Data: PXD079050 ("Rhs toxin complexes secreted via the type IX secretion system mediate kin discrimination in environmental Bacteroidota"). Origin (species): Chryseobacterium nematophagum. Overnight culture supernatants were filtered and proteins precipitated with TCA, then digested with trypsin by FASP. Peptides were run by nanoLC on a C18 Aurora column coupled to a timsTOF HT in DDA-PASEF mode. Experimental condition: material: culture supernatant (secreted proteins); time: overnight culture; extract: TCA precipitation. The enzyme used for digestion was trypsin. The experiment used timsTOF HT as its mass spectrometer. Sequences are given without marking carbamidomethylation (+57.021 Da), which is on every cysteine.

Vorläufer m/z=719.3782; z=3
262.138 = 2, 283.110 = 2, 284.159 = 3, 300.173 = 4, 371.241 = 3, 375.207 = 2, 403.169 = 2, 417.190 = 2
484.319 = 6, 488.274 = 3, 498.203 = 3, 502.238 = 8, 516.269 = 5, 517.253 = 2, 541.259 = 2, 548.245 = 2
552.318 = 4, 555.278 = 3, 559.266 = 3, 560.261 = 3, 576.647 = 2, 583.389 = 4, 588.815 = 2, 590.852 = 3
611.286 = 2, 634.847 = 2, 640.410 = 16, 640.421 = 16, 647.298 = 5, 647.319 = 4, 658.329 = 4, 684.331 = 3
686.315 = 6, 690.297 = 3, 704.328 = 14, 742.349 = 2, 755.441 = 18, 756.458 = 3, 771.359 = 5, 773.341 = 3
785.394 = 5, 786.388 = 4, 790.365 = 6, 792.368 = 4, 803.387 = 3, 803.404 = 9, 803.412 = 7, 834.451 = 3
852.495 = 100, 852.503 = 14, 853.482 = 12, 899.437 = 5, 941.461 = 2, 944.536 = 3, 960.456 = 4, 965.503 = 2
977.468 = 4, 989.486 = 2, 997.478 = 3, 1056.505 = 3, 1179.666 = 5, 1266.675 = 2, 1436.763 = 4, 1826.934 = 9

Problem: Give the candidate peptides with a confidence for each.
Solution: {"STLDVMGVSSPMVPDGVLVPR": "high, 99%"}

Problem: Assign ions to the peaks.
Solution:
284.159 b3-H2O
371.241 y3
417.190 b4
484.319 y4
488.274 a5
516.269 b5
583.389 y5
640.410 y6
647.298 b6
686.315 b7-H2O
704.328 b7
755.441 y7
785.394 b8-H2O
803.404 b8
852.495 y8
977.468 b10
1056.505 b11-H2O
1179.666 y11
1266.675 y12

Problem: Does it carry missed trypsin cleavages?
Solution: No.